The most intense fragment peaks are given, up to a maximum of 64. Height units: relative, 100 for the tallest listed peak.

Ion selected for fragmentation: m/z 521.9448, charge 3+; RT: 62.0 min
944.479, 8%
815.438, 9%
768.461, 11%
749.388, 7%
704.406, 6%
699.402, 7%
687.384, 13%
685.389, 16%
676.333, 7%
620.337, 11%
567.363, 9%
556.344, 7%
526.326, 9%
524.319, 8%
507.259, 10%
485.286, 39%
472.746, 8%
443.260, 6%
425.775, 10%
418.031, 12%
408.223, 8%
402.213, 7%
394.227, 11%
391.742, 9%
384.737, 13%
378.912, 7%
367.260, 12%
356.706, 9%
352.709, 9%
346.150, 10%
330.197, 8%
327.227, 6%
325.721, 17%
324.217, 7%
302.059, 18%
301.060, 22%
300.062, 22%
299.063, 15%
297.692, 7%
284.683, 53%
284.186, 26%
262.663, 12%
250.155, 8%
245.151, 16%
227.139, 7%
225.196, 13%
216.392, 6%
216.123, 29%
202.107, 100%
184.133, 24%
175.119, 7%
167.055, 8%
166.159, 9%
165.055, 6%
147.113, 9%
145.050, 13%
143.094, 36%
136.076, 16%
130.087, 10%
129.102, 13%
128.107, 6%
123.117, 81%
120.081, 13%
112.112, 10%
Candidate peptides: {"(+26.02)-LLRDYQELM(+15.99)NVK": "tentative, 60%", "anything else": "tentative, 40%"}
Fragment annotation: 147.113 -> y1; 507.259 -> y4; 620.337 -> y5; 749.388 -> y6; 524.319 -> b4; 262.663 -> b4^2+; 687.384 -> b5; 815.438 -> b6; 408.223 -> b6^2+; 944.479 -> b7; 472.746 -> b7^2+; 129.102 -> y1-18; 130.087 -> y1-17; 443.260 -> y4-64; 556.344 -> y5-64; 685.389 -> y6-64; 112.112 -> a1; 225.196 -> a2; 136.076 -> imm Y

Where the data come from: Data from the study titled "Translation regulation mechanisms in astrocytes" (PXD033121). The sample was prepared from Mus musculus. Digestion: trypsin. For these measurements the instrument was Q Exactive HF and fragmentation was done by HCD.